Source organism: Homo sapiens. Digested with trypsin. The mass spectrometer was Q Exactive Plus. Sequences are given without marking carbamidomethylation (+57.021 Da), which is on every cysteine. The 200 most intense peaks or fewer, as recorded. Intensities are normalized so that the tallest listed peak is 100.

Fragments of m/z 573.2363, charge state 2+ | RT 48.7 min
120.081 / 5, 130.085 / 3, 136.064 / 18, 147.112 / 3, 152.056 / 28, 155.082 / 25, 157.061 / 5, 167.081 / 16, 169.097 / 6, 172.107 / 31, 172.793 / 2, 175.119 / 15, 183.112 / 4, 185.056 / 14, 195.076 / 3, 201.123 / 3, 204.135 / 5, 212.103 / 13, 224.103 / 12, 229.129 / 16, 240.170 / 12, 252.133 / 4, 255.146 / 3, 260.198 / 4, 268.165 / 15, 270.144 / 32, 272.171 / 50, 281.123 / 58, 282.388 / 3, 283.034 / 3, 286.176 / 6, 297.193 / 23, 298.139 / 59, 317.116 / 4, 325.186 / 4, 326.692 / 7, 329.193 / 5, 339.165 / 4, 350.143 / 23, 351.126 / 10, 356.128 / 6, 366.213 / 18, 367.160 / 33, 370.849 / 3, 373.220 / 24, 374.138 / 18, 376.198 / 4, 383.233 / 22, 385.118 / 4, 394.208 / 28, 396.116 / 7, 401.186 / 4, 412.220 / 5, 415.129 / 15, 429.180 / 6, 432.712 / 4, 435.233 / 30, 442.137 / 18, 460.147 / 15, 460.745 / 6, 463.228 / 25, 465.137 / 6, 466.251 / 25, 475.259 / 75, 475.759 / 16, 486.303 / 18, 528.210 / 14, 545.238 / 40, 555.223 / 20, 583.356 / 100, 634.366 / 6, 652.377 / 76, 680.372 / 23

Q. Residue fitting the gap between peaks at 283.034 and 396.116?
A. A gap of 113.082 fits leucine or isoleucine (L/I), residue mass 113.084.

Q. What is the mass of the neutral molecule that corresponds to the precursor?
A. 1144.458 Da [(m/z − 1.00728) × 2].

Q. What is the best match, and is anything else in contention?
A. S(ph)DIS(ph)PLTPR
Assignment confidence: 0.99

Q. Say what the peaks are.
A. y1 +R at 175.119, y2 +P at 272.171, y3 +T at 373.220, y4 +L at 486.303, y5 +P at 583.356, b2 +S(ph)D at 283.034, b3 +I at 396.116, y2-NH3 at 255.146, y6-H3PO4 at 652.377, y6-H3PO4++ at 326.692, y7-H3PO4++ at 383.233, b2-H3PO4 at 185.056, b3-H3PO4 at 298.139, b4-H3PO4 at 465.137